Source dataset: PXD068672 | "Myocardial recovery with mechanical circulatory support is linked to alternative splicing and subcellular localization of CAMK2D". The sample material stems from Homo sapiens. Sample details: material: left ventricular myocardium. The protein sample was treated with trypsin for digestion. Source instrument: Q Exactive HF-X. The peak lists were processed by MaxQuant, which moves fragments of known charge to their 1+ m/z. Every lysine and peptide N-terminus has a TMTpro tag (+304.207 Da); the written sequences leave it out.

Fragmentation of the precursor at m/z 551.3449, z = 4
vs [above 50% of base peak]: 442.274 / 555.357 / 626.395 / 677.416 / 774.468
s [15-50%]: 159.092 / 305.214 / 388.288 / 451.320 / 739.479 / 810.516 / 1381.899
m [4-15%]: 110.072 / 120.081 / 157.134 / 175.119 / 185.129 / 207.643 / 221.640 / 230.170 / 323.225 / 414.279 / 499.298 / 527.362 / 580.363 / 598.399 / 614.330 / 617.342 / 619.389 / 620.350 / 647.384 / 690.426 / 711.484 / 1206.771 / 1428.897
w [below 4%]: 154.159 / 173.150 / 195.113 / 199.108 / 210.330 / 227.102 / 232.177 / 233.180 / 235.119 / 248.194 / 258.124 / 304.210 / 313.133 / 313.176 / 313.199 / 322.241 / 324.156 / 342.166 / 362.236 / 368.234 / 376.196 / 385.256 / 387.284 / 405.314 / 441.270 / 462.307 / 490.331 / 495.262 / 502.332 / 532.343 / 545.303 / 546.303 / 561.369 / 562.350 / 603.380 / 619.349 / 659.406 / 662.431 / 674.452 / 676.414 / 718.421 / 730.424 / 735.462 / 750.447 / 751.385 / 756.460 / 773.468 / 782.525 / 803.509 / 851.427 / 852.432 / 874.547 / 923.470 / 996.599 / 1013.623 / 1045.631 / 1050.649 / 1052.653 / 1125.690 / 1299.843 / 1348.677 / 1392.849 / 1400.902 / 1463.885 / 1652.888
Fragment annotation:
- y(1) +K, 451.320
- y(2) +E, 580.363
- y(3) +P, 677.416
- y(4) +P, 774.468
- y(5) +K, 1206.771
- y(6) +W, 1392.849
- y(7) +A, 1463.885
- b(1) +H, 442.274
- b(1)^2, 221.640
- b(2) +I, 555.357
- b(3) +A, 626.395
- b(4) +I, 739.479
- b(5) +A, 810.516
- b(6) +W, 996.599
- b(7) +K, 1428.897
- y(2)-H2O, 562.350
- y(3)-H2O, 659.406
- y(4)-H2O, 756.460
- a(1), 414.279
- a(2), 527.362
- a(3), 598.399
- a(4), 711.484
- a(5), 782.525
- a(7), 1400.902
- internal IA-CO, 157.134
- internal IA, 185.129
- internal PP, 195.113
- internal PE-CO, 199.108
- internal PE, 227.102
- internal AW, 258.124
- internal PPE, 324.156
- internal WK, 619.389
- internal AWK, 690.426
- internal IAWK, 803.509
- immonium H, 110.072
- immonium W, 159.092
- tag ion, 305.214
Best match: HIAIAWKPPEK
Est. probability: 99%
Modified residues: only the fixed ones
Theoretical neutral mass: 2201.3506 Da
Mass error: -0.1 ppm
Bond coverage: 10 of 10
Source protein: Titin (TTN, Q8WZ42)
Location: 15227-15237
Organism: Homo sapiens